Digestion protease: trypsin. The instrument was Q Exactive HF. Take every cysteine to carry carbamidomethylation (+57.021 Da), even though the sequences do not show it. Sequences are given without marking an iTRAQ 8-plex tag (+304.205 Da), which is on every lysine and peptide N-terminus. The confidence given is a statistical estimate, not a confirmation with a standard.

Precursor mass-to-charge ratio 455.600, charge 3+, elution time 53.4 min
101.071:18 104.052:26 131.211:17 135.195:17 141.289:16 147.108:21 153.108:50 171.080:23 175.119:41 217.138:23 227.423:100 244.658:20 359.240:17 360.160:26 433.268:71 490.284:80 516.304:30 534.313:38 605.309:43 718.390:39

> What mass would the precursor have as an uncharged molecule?
By the relation M = (m/z − 1.00728) × 3, M is 1363.778 Da.

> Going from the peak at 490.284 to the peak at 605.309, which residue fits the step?
The residue mass of aspartate (D) is 115.027, which matches the gap of 115.025.

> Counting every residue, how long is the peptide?
It contains 9 residues.

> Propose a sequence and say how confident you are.
QTLLDMIAR (99%)

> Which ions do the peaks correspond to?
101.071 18 Q immonium
104.052 26 M immonium
131.211 17 ?
135.195 17 ?
141.289 16 ?
147.108 21 ?
153.108 50 ?
171.080 23 ?
175.119 41 y1
217.138 23 ?
227.423 100 ?
244.658 20 ?
359.240 17 y3
360.160 26 internal-LDM
433.268 71 b1
490.284 80 y4
516.304 30 b2-H2O
534.313 38 b2
605.309 43 y5
718.390 39 y6

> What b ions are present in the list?
b1 and b2.

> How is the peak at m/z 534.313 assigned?
At m/z 534.313: b2, corresponding to the first 2 residues (QT), charge 1+.

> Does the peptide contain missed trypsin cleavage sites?
There are none.

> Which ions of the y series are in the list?
y1, y3, y4, y5 and y6.